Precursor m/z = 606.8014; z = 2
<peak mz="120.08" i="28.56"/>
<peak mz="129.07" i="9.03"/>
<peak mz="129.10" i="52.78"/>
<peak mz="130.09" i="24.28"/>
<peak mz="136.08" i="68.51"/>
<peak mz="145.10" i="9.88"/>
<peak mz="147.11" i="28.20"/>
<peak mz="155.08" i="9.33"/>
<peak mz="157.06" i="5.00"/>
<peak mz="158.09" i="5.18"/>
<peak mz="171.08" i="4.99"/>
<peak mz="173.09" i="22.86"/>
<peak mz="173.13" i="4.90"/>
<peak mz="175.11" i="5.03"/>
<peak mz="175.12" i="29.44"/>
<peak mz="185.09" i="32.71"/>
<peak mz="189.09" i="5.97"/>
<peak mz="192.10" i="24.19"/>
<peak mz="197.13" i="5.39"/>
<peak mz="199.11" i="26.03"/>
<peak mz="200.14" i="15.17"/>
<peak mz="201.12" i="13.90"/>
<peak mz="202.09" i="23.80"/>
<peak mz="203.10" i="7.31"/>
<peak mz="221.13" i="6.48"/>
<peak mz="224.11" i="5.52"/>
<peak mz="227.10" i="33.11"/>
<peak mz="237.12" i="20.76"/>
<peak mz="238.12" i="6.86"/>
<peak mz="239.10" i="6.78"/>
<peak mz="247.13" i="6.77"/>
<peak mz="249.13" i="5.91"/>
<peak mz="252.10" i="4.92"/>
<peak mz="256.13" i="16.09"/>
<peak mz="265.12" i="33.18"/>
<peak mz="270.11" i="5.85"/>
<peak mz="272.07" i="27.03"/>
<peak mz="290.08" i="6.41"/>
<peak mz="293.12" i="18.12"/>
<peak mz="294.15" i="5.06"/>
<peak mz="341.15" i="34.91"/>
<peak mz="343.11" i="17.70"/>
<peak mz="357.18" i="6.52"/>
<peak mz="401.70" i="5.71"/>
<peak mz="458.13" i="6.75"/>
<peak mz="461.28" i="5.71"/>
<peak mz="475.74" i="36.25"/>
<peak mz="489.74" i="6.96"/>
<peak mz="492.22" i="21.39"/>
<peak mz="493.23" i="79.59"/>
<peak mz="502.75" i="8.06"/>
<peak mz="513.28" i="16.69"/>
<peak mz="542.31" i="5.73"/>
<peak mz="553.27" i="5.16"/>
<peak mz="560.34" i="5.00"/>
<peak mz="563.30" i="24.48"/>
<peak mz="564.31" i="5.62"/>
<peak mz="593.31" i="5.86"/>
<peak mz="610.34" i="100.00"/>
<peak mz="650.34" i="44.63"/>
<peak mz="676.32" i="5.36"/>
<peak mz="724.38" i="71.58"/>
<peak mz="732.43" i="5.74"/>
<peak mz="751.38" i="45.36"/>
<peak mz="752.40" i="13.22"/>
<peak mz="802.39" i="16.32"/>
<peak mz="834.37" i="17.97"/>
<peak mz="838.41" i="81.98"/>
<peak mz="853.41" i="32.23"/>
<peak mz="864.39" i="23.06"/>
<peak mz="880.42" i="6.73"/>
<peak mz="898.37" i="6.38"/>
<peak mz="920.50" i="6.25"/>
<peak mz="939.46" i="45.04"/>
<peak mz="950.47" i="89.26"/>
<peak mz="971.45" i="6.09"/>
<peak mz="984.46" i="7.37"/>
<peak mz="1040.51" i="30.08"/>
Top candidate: ATTTSTSGSLMR
How sure: very strong
Mods: none
Elemental formula: C47H85N15O20S
Calculated mass: 1211.5816 Da
Precursor mass error: +5.5 ppm
Matched intensity: 23%
Bonds covered: 7 of 11
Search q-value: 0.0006
Measured neutral mass: 1211.588 Da
Order taken from the database: A1-T2, G8-M11
Marked peaks:
y1 175.12
y5 563.30
y6 650.34
y7 751.38
y8 838.41
y9 939.46
y10 1040.51
b2 173.09
y1-NH3 158.09
b2-H2O 155.08
b3-H2O 256.13
b4-H2O 357.18
a2 145.10

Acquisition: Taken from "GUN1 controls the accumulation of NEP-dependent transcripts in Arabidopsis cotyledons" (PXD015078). Taxonomy: Arabidopsis thaliana. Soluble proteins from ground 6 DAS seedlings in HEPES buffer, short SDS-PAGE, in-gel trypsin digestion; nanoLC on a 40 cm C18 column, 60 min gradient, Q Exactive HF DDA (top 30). Conditions of this sample: strain: Col-0; genotype: wild type; material: seedlings (cotyledons); treatment: lincomycin; time: 6 days after sowing; extract: soluble protein fraction. Protease for the digest: trypsin.